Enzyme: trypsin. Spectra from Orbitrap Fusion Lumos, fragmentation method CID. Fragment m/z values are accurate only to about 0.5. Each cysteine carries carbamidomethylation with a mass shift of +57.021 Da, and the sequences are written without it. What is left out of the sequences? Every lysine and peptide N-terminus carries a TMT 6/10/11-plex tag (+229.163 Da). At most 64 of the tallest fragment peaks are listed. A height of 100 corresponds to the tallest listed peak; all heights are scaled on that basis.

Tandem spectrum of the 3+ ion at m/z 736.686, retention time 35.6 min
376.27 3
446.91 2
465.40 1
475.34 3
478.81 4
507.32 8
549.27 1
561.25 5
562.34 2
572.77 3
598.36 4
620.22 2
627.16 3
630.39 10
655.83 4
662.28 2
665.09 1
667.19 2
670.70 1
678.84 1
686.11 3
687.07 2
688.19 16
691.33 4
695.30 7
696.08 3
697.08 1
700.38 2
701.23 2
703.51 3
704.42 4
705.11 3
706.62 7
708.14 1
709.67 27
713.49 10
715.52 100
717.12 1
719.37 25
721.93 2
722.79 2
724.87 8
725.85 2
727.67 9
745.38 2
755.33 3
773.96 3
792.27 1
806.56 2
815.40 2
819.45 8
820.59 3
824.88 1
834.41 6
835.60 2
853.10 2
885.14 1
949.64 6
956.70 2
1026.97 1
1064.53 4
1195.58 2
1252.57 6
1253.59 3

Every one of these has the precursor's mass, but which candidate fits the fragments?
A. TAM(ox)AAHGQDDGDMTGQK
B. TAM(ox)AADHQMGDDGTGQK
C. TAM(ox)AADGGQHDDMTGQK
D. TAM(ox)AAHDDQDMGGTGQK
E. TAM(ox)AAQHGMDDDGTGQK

E: TAM(ox)AAQHGMDDDGTGQK. The matched b and y ions number 13 for A, 16 for B, 10 for C, 11 for D and 26 for E.

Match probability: 99%
Ion assignments: 719.37 -> y_5, 688.19 -> b_11^2, 630.39 -> b_10^2, 507.32 -> b_8^2, 819.45 -> b_6, 695.30 -> y_11^2, 834.41 -> y_6, 1252.57 -> y_10, 561.25 -> y_3, 1064.53 -> y_8, 598.36 -> y_9^2, 691.33 -> b_5, 478.81 -> b_7^2, 572.77 -> b_9^2, 475.34 -> y_7^2, 376.27 -> y_1, 820.59 -> b_6 iso1, 1253.59 -> y_10 iso1, 773.96 -> b_13^2, 815.40 -> b_14-18^2, 662.28 -> y_4, 1195.58 -> y_9, 835.60 -> y_6 iso1, 562.34 -> y_3 iso1